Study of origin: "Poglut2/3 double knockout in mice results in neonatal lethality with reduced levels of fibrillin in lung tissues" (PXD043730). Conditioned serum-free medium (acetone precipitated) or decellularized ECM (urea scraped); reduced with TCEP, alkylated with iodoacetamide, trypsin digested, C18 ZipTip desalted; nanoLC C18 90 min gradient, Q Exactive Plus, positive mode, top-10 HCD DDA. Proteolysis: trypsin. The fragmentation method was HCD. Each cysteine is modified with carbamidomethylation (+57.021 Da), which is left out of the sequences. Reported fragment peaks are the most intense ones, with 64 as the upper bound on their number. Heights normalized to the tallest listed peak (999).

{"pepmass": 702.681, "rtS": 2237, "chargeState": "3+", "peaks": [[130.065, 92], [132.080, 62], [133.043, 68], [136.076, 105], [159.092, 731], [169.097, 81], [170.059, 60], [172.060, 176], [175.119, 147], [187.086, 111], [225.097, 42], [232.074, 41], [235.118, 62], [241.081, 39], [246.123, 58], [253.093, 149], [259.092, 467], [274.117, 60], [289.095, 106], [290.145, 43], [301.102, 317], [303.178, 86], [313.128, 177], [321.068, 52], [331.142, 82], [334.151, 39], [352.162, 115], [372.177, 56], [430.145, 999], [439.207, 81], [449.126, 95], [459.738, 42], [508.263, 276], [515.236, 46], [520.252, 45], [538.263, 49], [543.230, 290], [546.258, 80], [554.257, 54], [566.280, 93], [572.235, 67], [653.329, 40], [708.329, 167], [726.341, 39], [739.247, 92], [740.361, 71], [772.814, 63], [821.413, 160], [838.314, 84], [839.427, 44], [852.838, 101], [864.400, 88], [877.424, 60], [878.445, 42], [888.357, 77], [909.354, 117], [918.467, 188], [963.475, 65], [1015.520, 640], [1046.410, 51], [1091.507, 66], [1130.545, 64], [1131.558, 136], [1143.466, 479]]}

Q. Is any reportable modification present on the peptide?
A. None to report.

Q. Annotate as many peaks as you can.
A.
175.119: y1+
303.178: y2+
334.151: b3-H2O+
352.162: b3+
459.738: y7++
508.263: y8++
520.252: b5-H2O+
538.263: b5+
546.258: b10++
708.329: y5+
726.341: b7+
821.413: y6+
839.427: b8+
918.467: y7+
1015.520: y8+
1091.507: b10+
1130.545: y9+

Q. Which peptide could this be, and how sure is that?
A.
1. VDHSVTSLHDPPLFEEQR 99%
Looks chimeric with: GSWACCQLPHAVCCEDR, 3+, precursor 702.62. Ions: y2+ 290.145, b3+ 331.142, y5+ 739.247, y6+ 838.314, y7+ 909.354, y8+ 1046.410, y9+ 1143.466